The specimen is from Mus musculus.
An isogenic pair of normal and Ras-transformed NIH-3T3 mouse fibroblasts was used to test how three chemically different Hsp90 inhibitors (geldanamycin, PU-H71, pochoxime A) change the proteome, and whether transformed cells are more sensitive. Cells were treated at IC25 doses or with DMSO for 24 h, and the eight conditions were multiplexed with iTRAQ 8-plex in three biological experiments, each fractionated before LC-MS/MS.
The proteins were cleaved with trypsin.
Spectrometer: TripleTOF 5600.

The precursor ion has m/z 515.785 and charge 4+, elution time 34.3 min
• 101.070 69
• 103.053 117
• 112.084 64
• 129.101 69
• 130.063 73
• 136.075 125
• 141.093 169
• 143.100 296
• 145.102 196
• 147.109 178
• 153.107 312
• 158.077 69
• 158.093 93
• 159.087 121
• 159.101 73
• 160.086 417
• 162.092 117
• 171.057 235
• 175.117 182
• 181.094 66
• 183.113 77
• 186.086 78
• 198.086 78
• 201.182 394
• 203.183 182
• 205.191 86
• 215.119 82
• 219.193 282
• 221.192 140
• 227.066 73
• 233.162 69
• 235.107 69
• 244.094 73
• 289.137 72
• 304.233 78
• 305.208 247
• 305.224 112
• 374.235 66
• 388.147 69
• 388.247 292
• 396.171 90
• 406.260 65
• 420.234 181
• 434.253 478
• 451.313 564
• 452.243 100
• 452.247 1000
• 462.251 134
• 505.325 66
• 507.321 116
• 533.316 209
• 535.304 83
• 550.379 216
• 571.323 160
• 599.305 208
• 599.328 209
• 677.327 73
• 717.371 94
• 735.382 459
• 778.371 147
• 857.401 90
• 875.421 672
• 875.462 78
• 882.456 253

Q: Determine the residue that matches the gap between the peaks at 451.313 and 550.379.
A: For a gap of 99.066, the match is valine (V), with residue mass 99.068.

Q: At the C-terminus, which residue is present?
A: Lysine (K).

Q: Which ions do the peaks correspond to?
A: 451.313 is y1, 550.379 is y2, 434.253 is b1, 533.316 is b2, 735.382 is b4, 882.456 is b5, 717.371 is b4-H2O, 406.260 is a1, 505.325 is a2, 101.070 is immonium Q, 305.208 is cleaved tag

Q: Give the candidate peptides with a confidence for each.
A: {"(itraq8)-EVSDFIQDSGQVK(itraq8)": "99%"}

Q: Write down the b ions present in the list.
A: b1, b2, b4 and b5.

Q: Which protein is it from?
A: Sperm-associated antigen 7 (Spag7, Q7TNE3), residues 55 to 67.

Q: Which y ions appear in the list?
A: y1 and y2.